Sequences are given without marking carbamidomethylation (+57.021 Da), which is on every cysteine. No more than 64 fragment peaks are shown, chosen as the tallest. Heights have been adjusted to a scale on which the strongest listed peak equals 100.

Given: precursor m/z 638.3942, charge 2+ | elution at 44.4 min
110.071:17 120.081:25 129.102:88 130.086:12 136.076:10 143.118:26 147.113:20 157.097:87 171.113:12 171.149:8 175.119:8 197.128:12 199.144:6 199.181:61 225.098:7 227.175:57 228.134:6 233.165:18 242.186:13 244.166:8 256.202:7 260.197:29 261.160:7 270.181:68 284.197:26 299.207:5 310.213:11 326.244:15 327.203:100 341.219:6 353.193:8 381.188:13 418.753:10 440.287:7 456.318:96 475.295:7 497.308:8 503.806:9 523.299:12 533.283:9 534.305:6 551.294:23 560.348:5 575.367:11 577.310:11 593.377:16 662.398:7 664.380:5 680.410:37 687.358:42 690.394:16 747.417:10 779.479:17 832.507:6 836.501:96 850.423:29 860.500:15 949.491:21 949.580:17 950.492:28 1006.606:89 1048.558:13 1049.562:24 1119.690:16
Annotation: 147.113 [y1], 260.197 [y2], 456.318 [y4], 593.377 [y5], 680.410 [y6], 779.479 [y7], 836.501 [y8], 418.753 [y8++], 949.580 [y9], 475.295 [y9++], 1006.606 [y10], 503.806 [y10++], 1119.690 [y11], 560.348 [y11++], 157.097 [b1], 270.181 [b2], 327.203 [b3], 440.287 [b4], 497.308 [b5], 130.086 [y1-NH3], 662.398 [y6-H2O], 129.102 [a1], 242.186 [a2], 299.207 [a3], 143.118 [int(IG-CO)], 171.113 [int(IG)], 197.128 [int(PV)], 225.098 [int(SH)], 228.134 [int(GLG)], 284.197 [int(IGL)], 310.213 [int(PVL)], 341.219 [int(IGLG)], 381.188 [int(GVSH)], 110.071 [immonium H]
Assignment: [Carbamyl]-LIGLGVSHPVLK
Estimated confidence: very strong
Competing matches: none
Chemical formula: C59H102N16O15
Calculated monoisotopic mass: 1274.7711 Da
Bonds covered: 10 of 11
From protein: Cytochrome b-c1 complex subunit 2, mitochondrial (UQCRC2, P22695)
Protein positions: 220-231
Protein's organism: Homo sapiens
Measured neutral mass: 1274.774 Da
Order taken from the database: P9-V10

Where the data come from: The sample is from Homo sapiens. The fragmentation method was HCD.